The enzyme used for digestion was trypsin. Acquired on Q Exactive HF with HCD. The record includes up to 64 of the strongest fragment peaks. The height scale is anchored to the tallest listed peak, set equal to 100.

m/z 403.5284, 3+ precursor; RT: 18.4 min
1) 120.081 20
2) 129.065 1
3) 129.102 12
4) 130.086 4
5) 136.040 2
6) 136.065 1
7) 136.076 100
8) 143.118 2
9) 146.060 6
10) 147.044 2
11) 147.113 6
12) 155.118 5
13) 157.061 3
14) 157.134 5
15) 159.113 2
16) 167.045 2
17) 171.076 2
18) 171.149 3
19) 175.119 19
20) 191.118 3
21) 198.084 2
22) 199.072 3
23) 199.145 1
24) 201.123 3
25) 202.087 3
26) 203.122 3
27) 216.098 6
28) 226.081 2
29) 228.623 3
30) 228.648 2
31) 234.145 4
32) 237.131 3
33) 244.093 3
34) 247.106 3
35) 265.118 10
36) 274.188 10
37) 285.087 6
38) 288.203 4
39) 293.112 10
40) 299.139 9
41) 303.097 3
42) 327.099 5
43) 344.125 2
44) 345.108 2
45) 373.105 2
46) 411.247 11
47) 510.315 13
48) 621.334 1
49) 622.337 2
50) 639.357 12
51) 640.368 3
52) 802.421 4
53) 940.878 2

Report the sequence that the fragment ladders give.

The precursor ion (m/z 403.5284, charge 3+) has a neutral mass of 1207.563 Da.

y series | from C-terminus | start H2O + H+ (19.018):
y1 175.119: +156.101 = R
y2 274.188: +99.069 = V
y3 411.247: +137.059 = H
y4 510.315: +99.068 = V
y5 639.357: +129.042 = E
y6 802.421: +163.064 = Y
Last y -> MH+ (whole peptide): 406.15 = a stretch that the mass alone does not identify

Sequence with mass gaps: <gap 406.15>YEVHVR.

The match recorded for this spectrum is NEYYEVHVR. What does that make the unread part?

406.15 Da is NEY, whose residues add up to 406.149.
Peptide mass: 1207.562 Da (calculated).

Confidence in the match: secure
Fragment annotation: Imm-Y = 136.076, y1 = 175.119, y4 = 510.315, y5 = 639.357, y3 = 411.247, int(EY-CO) = 265.118, int(EY) = 293.112, y2 = 274.188, a2 = 216.098, y6 = 802.421, b2 = 244.093, b2-H2O = 226.081, y5-NH3 = 622.337